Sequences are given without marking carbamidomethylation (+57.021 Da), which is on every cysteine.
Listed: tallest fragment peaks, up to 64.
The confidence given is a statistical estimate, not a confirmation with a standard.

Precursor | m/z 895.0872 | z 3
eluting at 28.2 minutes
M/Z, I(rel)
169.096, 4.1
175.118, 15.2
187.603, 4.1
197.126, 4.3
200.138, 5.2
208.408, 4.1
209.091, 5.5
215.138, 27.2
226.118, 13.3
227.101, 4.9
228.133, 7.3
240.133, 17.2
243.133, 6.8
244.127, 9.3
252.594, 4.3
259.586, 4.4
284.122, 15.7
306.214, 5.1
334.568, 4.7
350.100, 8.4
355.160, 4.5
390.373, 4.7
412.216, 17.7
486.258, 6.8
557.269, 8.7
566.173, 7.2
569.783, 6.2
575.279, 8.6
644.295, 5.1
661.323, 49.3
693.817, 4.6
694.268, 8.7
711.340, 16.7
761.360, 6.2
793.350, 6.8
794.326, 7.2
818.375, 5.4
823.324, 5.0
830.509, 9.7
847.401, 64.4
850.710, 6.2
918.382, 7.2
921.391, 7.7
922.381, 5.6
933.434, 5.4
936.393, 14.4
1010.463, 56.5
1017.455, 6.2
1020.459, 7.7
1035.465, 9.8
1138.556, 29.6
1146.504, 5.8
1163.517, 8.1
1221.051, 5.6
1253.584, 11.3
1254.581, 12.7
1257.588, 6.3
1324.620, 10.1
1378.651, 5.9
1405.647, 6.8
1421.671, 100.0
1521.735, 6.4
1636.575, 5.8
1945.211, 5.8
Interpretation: IEKDTM[Dioxidation]GEVQVPADKYWGAQTER
Probability: 85%
Alternatives: something unlisted, 15%
PTMs: dioxidation on M6
Chemical formula: C115H179N31O41S
Calculated mass: 2682.2595 Da
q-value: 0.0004
From protein: Fumarate hydratase class II (fumC, A5FAJ1)
Residues: 5-27
Species: Flavobacterium johnsoniae
Fragment assignments: 169.096 -> int PA | 175.118 -> y1 | 197.126 -> int VP | 200.138 -> int VQ-CO | 215.138 -> a2 | 228.133 -> int VQ | 243.133 -> b2 | 244.127 -> int KD | 284.122 -> int PAD | 350.100 -> int M[Dioxidation]GE | 412.216 -> int PADK | 486.258 -> b4 | 569.783 -> y9^2+ | 575.279 -> int PADKY | 644.295 -> y6-NH3 | 661.323 -> y6 | 711.340 -> y12^2+ | 761.360 -> int PADKYW | 847.401 -> y7 | 918.382 -> b8-H2O | 936.393 -> b8 | 1010.463 -> y8 | 1017.455 -> b9-H2O | 1035.465 -> b9 | 1138.556 -> y9 | 1163.517 -> b10 | 1253.584 -> y10 | 1254.581 -> y10 M+1 | 1324.620 -> y11 | 1421.671 -> y12

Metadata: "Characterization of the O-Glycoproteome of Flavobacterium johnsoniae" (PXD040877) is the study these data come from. Organism of origin: Flavobacterium johnsoniae UW101. The protease used was trypsin. The measurements were made on Orbitrap Fusion Lumos.